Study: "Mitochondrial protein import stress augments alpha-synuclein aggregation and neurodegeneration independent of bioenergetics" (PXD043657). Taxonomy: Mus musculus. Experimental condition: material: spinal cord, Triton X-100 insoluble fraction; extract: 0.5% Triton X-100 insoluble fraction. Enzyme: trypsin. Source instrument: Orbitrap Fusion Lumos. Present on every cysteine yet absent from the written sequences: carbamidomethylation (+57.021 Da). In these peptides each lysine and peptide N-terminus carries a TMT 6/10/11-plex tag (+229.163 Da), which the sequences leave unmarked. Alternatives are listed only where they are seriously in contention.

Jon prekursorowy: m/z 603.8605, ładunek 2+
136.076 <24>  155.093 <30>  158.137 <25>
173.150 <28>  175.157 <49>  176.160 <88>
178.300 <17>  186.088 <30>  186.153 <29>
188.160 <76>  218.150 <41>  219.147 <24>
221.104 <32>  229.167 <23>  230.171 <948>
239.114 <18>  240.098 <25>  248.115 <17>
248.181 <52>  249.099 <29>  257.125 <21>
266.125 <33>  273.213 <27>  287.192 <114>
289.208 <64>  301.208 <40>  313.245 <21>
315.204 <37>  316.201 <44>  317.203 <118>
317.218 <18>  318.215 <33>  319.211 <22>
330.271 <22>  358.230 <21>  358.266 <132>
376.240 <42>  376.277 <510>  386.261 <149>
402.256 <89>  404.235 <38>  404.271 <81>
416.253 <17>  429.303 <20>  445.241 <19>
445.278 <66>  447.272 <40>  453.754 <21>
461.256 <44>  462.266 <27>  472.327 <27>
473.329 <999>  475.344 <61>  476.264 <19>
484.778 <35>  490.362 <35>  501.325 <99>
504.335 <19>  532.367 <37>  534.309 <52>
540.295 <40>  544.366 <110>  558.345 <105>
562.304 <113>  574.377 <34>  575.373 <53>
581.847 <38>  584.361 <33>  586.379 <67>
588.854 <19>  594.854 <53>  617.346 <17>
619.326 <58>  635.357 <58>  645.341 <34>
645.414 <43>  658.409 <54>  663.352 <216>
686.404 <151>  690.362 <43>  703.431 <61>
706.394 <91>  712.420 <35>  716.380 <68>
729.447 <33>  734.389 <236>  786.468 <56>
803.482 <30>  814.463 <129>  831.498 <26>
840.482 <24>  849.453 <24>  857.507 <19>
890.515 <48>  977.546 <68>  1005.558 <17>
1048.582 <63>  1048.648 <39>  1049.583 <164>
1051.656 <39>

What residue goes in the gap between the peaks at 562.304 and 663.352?
Between the peaks lies a gap of 101.048, matching threonine (T), for which the residue mass is 101.048.

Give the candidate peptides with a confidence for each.
SSGTTAPK (very high, 99%)

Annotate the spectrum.
230.171 tag ion | 289.208 a1 | 317.203 b1 | 358.266 y1-H2O | 376.240 a2 | 376.277 y1 | 404.235 b2 | 461.256 b3 | 473.329 y2 | 534.309 a4 | 544.366 y3 | 562.304 b4 | 594.854 prec-H2O^2 | 635.357 a5 | 645.341 b5-H2O | 645.414 y4 | 663.352 b5 | 706.394 a6 | 716.380 b6-H2O | 734.389 b6 | 803.482 y6 | 890.515 y7

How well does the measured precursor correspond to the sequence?
The expected m/z is 603.8583, making the error +3.6 ppm.